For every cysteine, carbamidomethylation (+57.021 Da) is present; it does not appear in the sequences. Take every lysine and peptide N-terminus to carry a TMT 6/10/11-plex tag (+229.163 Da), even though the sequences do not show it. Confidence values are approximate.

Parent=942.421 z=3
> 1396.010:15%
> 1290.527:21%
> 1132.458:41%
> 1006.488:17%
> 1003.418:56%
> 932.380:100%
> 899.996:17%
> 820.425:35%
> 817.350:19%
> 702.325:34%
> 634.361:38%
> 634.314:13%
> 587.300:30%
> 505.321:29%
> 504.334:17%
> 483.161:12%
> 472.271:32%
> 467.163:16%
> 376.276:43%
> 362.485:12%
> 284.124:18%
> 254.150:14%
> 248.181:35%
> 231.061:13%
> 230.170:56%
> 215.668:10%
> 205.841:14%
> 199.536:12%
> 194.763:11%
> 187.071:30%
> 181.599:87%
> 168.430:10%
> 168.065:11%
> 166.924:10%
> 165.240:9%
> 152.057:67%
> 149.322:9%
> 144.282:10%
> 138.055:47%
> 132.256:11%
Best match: GGQDDDDAETGLTEGEGEGEEEK
Reliability: confident, 99%
Next best: -
Chemical formula: C107[13C]8H179N27[15N]2O53; Calculated mass: 2824.2412 Da; Bond coverage: 13 of 22; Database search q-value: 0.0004; Protein: Synaptotagmin-2 (Syt2, P29101); Protein positions: 116-138; Organism: Rattus norvegicus; Precursor neutral mass: 2824.241 Da; Order taken from the database: G1-Q3, T10-G11, L12-E16, G17-E18, G19-E20
Annotation:
y1 376.276
y2 505.321
y3 634.361
y5 820.425
y7 1006.488
b3 472.271
b4 587.300
b5 702.325
b6 817.350
b7 932.380
b8 1003.418
b9 1132.458
b11 1290.527
internal DA 187.071
internal DD 231.061
cleaved tag 230.170

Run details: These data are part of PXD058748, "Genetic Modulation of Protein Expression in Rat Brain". The sample was taken from Rattus norvegicus. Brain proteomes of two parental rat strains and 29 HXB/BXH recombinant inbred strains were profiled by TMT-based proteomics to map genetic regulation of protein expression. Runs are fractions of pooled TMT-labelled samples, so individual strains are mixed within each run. The sample: material: whole brain. Proteolysis was carried out with trypsin. Note that the data were acquired on Orbitrap Fusion with HCD fragmentation.